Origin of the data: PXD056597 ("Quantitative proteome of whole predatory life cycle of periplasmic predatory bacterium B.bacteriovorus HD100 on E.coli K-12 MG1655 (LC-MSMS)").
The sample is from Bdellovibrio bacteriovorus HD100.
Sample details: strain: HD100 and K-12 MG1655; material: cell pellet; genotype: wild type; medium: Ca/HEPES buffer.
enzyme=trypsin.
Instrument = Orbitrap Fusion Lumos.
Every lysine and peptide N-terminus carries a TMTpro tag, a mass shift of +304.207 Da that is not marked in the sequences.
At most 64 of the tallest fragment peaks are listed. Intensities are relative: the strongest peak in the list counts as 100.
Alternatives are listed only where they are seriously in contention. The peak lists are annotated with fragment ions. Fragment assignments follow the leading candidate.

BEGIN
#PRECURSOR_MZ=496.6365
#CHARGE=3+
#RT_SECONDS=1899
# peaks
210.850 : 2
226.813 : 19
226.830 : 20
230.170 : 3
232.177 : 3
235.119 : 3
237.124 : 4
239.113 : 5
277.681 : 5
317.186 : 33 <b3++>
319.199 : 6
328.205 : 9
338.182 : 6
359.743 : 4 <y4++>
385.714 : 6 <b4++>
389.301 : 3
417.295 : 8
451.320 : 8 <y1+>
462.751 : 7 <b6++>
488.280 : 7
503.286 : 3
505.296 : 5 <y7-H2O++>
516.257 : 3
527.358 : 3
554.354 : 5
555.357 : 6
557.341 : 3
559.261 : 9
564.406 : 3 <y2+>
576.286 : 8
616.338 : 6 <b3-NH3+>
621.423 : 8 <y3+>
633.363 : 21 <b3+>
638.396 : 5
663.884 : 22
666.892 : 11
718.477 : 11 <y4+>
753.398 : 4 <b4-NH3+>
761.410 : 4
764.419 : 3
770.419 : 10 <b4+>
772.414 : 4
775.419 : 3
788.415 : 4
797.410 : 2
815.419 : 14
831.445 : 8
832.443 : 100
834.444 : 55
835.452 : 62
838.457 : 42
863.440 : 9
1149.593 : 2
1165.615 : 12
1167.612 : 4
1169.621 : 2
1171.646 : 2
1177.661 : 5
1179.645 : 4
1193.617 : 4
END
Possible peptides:
1. RGDHPGIK - 0.99
Modified residues: only the fixed ones
Theoretical neutral mass: 1486.8865 Da
Error: +0.8 ppm
Bond coverage: 5 of 7
Species: Bdellovibrio bacteriovorus
Neutral mass: 1486.888 Da
Stretches of unproven order: R1-D3